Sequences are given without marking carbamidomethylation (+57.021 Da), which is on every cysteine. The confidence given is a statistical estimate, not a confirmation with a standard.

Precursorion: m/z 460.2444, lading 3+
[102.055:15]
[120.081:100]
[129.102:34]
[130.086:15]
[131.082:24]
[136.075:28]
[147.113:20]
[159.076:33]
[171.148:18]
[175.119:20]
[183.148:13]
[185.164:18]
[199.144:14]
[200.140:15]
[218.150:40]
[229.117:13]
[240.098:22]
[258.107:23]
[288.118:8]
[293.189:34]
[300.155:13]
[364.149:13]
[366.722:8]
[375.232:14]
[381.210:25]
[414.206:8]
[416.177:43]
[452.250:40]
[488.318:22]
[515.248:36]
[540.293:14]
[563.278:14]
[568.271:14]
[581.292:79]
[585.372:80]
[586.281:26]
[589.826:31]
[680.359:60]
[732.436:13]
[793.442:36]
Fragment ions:
- y1, 147.113
- y2, 218.150
- y3, 381.210
- y4, 452.250
- y5, 581.292
- y6, 680.359
- y7, 793.442
- b2, 159.076
- b3, 288.118
- b4, 416.177
- b5, 515.248
- b6, 586.281
- y1-H2O, 129.102
- y1-NH3, 130.086
- y2-H2O, 200.140
- y5-H2O, 563.278
- b6-H2O, 568.271
- a2, 131.082
- VE internal, 229.117
- EQ-H2O internal, 240.098
- EQ internal, 258.107
- VEA internal, 300.155
- EAY internal, 364.149
- imm. E, 102.055
- imm. Y, 136.075
Call: SAEQVALVEAYAK
Probability: 99%
Modifications: none
Theoretical neutral mass: 1377.7140 Da
Precursor mass error: -1.9 ppm
Explained intensity: 63%
Bonds covered: 11 of 12
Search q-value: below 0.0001
Protein: Aconitate hydratase A (RAM_25225, A0A9R0NZK6)
Organism: Amycolatopsis mediterranei
Neutral mass: 1377.711 Da
Order not fixed by the main ion series: S1-A2
Apparently also in the isolation window: ADFPILSR, 2+, precursor 459.76. Ions: y1 175.119, y3 375.232, y4 488.318, y5 585.372, y6 732.436

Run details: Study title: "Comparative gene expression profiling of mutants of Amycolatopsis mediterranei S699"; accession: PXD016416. The sample originates from Amycolatopsis mediterranei S699. Conditions of this sample: material: cells. Digest: trypsin. The measurements were made on Q Exactive.